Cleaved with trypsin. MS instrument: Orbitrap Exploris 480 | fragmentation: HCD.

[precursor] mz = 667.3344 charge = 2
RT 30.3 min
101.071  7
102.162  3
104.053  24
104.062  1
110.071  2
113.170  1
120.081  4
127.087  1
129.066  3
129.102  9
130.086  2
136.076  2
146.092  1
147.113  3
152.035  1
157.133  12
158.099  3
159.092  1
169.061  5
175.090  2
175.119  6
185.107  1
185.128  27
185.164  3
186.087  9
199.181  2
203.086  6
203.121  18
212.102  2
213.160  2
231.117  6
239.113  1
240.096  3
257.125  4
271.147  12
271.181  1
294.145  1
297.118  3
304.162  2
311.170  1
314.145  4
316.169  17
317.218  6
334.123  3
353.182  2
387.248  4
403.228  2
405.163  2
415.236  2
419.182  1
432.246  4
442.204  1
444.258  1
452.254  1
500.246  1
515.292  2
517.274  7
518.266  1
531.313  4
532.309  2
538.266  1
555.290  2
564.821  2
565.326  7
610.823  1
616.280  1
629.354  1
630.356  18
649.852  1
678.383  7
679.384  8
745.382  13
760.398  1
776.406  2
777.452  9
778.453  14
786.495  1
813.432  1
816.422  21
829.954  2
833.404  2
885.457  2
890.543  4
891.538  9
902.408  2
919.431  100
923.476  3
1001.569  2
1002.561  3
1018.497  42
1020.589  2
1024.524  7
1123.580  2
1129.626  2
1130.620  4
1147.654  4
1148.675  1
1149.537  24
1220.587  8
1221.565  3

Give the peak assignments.
175.119: y1 +R
304.162: y2 +E
403.228: y3 +V
517.274: y4 +N
630.356: y5 +L
745.382: y6 +D
816.422: y7 +A
919.431: y8 +C
1018.497: y9 +V
1149.537: y10 +M
1220.587: y11 +A
185.128: b2 +LA
316.169: b3 +M
415.236: b4 +V
500.246: y4-NH3
902.408: y8-NH3
157.133: a2
175.090: int(AM-CO)
203.086: int(AM)
203.121: int(MV-CO)
231.117: int(MV)
334.123: int(MVC)
405.163: int(AMVC)
104.053: immonium M

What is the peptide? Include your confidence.
LAMVCADLNVER (almost certain)
Further peaks fit a co-eluting peptide: GQQQIVFVDGLK (2+), giving y1 147.113, b2 186.087, b3 314.145, y3 317.218, y4 432.246, b4 442.204, y5 531.313, b5 555.290, y6 678.383, y7 777.452